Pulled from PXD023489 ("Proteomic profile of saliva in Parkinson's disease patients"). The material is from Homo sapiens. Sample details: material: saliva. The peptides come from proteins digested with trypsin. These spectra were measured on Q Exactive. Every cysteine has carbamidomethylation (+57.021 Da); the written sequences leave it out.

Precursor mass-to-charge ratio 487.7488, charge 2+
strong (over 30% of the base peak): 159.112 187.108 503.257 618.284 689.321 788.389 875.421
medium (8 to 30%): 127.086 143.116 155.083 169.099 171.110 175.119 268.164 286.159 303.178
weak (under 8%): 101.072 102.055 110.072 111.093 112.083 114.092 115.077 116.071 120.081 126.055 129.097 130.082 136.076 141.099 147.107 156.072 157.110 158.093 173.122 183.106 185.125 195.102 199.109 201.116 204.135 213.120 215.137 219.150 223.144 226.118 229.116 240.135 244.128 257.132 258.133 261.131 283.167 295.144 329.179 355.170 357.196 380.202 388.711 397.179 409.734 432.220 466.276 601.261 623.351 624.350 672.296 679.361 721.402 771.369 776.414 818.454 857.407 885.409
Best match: VSVADAEQR (prob. 99%)
Mass error: +0.2 ppm | From protein: Keratin, type II cytoskeletal 4 (KRT4, P19013) | Location: 381-389 | Measured neutral mass: 973.483 Da | Cleavage: one end was not made by the enzyme | Stretches of unproven order: none
Assigned peaks:
101.072  imm. Q
102.055  imm. E
157.110  y1-H2O
158.093  y1-NH3
159.112  a2
169.099  b2-H2O
175.119  y1
187.108  b2
268.164  b3-H2O
303.178  y2
432.220  y3
503.257  y4
601.261  y5-NH3
618.284  y5
672.296  y6-NH3
689.321  y6
771.369  y7-NH3
788.389  y7
857.407  y8-H2O
875.421  y8